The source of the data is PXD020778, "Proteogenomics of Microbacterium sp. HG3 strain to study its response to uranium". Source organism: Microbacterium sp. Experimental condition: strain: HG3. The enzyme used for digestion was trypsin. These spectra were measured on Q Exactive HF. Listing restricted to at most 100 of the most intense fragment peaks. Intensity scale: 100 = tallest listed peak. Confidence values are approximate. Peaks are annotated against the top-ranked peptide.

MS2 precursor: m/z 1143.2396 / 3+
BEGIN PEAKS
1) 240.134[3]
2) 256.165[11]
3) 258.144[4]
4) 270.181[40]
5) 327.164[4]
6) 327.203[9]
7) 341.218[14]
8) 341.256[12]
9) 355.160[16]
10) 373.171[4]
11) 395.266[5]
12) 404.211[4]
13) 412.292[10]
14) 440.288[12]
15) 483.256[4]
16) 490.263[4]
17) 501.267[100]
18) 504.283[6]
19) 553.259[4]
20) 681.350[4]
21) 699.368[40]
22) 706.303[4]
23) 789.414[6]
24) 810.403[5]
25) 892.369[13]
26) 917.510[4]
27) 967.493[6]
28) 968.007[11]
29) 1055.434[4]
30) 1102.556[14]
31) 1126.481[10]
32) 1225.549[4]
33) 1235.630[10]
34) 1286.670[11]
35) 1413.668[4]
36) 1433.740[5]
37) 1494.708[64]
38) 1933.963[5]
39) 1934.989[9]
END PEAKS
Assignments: y5 (501.267) | b14 (1494.708) | y7 (699.368) | b3 (270.181) | int PGAE (355.160) | y10 (1102.556) | b5 (440.288) | int GVV (256.165) | y12 (1286.670) | a5 (412.292) | int GVVA (327.203) | y17++ (967.493) | b8 (789.414) | y8-NH3 (810.403) | y17 (1933.963) | int QPT (327.164) | y5-H2O (483.256) | y7-H2O (681.350) | y4 (404.211) | y2-H2O (258.144) | b9 (917.510) | int PTPGAE (553.259)
Call: LGVVAYGEKGEEFDPQRHEAIFQQPTPGAEK
Estimated probability: 0.90
Also possible: -
Formula: C153H231N41O49; Precursor mass error: +3.7 ppm; Share of listed intensity explained: 75%; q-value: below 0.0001; Observed mass: 3426.697 Da; Order not fixed by the main ion series: L1-V3, V4-A5, Y6-E8, G10-D14, P15-E19, A20-I21, F22-Q24, P25-T26, G28-K31